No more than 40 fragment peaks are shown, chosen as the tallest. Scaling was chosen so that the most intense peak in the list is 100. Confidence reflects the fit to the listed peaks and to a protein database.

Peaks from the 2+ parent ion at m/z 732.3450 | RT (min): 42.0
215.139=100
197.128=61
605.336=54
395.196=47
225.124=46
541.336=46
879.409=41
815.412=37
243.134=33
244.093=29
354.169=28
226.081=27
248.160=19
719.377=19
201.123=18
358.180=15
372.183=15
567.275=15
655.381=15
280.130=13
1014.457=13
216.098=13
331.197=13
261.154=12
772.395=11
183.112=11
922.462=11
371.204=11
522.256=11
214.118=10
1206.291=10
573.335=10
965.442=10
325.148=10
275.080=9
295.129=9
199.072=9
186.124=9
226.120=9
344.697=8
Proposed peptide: ELENVC(+57.02)NPIM(+15.99)TK
Conf.: near certain
Next best: none found
Mods: carbamidomethylation on C6 and oxidation on M10
Elemental formula: C60H102N16O22S2
Calculated mass: 1462.6796 Da
Precursor mass error: -2.8 ppm
Explained intensity: 72%
Bond coverage: 7 of 11
Observed mass: 1462.675 Da
Residues whose order the peaks leave open: E1-L2, N4-V5, P8-I9, T11-K12
Fragment annotation:
186.124  internal NV-CO
214.118  internal NV
215.139  a2
216.098  internal EN-CO
225.124  b2-H2O
226.081  internal EN-H2O
243.134  b2
244.093  internal EN
248.160  y2
275.080  internal C(+57.02)N
331.197  y3-CH4SO
354.169  b3-H2O
358.180  internal PIM(+15.99)
372.183  b3
395.196  y3
541.336  y5-CH4SO
567.275  b5-H2O
605.336  y5
655.381  y6-CH4SO
719.377  y6
815.412  y7-CH4SO
879.409  y7

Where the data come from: Organism: Leishmania mexicana MHOM/GT/2001/U1103. Experimental condition: strain: MHOM/GT/2001/U1103 Cas9 T7; material: flagellar skeletons (axonemes) of promastigotes; genotype: parental (Cas9 T7); extract: detergent- and salt-insoluble flagellar skeleton fraction. The digesting enzyme was trypsin. The spectra come from Q Exactive, and fragmentation was by HCD.